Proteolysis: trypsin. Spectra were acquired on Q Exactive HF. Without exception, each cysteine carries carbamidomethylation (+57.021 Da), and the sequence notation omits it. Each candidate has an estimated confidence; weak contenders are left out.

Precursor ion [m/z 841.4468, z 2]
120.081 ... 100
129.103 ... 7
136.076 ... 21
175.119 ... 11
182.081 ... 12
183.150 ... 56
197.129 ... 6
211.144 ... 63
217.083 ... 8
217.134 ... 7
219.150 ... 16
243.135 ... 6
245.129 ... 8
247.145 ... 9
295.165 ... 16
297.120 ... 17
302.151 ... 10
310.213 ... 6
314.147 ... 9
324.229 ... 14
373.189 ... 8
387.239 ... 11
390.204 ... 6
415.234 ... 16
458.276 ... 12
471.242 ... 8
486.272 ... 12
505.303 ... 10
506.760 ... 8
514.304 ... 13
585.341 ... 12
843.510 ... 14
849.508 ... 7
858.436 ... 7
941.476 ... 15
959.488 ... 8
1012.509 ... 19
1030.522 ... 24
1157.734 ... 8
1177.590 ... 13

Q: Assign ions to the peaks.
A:
y1 +Y 182.081
y2 +L 295.165
y4 +PL 505.303
b4 373.189
b5 +I 486.272
b6 +V 585.341
b9 +GSE 858.436
b10 +T 959.488
b11 +A 1030.522
b12 +F 1177.590
b10-H2O 941.476
b11-H2O 1012.509
a5 458.276
int(PL-CO) 183.150
int(PL) 211.144
int(SE) 217.083
int(PF-CO) 217.134
int(PF) 245.129
int(PFG) 302.151
int(PLL) 324.229
int(PFGI) 415.234
int(PFGIV) 514.304
imm(F) 120.081
imm(Y) 136.076

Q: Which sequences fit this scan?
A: APFGIVGSETAFPLLY
Assignment confidence: almost certain

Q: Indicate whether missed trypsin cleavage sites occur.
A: No missed sites.

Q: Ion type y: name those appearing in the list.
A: y1, y2 and y4.

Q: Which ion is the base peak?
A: It is imm(F) at m/z 120.081: the immonium ion of phenylalanine.

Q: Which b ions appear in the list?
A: b4, b5, b6, b9, b10, b11 and b12.